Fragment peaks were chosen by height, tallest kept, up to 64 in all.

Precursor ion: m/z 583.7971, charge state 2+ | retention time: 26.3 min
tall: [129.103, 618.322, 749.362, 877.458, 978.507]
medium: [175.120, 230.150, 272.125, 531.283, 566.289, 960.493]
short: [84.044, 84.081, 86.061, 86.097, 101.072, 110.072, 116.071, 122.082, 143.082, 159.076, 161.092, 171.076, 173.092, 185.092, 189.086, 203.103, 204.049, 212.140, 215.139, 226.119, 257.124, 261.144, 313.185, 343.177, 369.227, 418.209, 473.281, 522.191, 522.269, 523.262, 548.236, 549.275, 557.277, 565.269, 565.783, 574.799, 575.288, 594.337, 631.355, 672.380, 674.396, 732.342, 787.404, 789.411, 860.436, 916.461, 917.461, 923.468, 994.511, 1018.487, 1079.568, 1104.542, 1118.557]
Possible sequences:
* STTKMSLNER [very strong]
Modified residues: none; Chemical formula: C46H83N15O18S; Monoisotopic mass: 1165.5761 Da; Intensity explained: 73%; Measured neutral mass: 1165.580 Da
Annotated peaks:
imm(E-H2O) 84.044
imm(K-NH3) 84.081
imm(L/I) 86.097
a2 161.092
b2-H2O 171.076
y1 175.120
internal TT-H2O 185.092
b2 189.086
internal TT 203.103
internal TK-H2O 212.140
internal TK 230.150
b3-H2O 272.125
y3 418.209
y4 531.283
b5 549.275
precursor-H2O^2+ 574.799
precursor-NH3^2+ 575.288
y5 618.322
y6-NH3 732.342
y6 749.362
y7-NH3 860.436
y7 877.458
y8-H2O 960.493
y8 978.507
y9 1079.568

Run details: The sample originates from Homo sapiens. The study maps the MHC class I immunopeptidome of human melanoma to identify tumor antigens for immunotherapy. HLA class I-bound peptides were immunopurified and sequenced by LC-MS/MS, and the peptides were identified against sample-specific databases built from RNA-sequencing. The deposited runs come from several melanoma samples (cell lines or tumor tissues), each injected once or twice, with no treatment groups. Sample conditions: extract: MHC class I immunoprecipitated peptides. Enzyme: none (no digestion step). Data were collected on orbitrap.